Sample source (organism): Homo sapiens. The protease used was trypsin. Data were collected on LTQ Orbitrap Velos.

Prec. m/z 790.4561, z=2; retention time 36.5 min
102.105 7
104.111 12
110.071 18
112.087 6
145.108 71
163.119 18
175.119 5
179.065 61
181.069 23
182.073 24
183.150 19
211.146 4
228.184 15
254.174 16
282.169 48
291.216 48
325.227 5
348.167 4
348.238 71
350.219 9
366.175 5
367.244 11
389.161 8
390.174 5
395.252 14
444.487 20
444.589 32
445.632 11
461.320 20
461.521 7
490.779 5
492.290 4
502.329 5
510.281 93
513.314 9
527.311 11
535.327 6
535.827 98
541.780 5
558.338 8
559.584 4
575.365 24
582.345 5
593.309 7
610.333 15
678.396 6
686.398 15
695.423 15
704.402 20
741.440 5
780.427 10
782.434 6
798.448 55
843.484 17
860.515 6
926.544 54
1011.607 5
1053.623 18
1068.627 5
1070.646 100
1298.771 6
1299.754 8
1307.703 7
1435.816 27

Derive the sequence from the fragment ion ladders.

The precursor appears at m/z 790.4561 with charge 2+; its neutral mass is 1578.898 Da.

y series, read from the C-terminus, starting from water plus a proton (19.018):
y1 291.216: +272.198 = K(+144.10)
y2 348.238: +57.022 = G
y3 461.320: +113.082 = L/I
y4 575.365: +114.045 = N
y5 704.402: +129.037 = E
y6 860.515: +156.113 = R
y8 1070.646: +210.131 = a gap consistent with L/I + P
Last y ion to MH+: 509.26 = a gap, not read here

The b series goes from the N-terminus, and its starting value is a proton (1.007):
b1 282.169: +281.162 = H with the terminal +144.10
b2 395.252: +113.083 = L/I
b3 510.281: +115.029 = D

Combined: [iTRAQ4plex]-HLD[210.131 Da]RENLGK[iTRAQ4plex]. These steps give only the mass of each gap. L stands for leucine or isoleucine, which have the same mass.

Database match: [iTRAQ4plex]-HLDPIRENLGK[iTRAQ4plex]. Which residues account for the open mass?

- PI: calculated 210.137, observed 210.131
The whole peptide comes to 1578.909 Da, against 1578.898 measured.

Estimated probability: 99%
What each peak is: imm. H 110.071, imm. R-NH3 112.087, cleaved tag 145.108, int(PI-CO) 183.150, int(PI) 211.146, a(1) 254.174, b(1) 282.169, y(1) 291.216, y(2) 348.238, int(PIR) 367.244, b(2) 395.252, y(3) 461.320, b(3) 510.281, y(8)-NH3++ 527.311, y(8)++ 535.827, y(4)-NH3 558.338, y(4) 575.365, int(PIREN) 610.333, y(5)-H2O 686.398, y(5) 704.402, y(6)-NH3 843.484, y(6) 860.515, y(8)-NH3 1053.623, y(8) 1070.646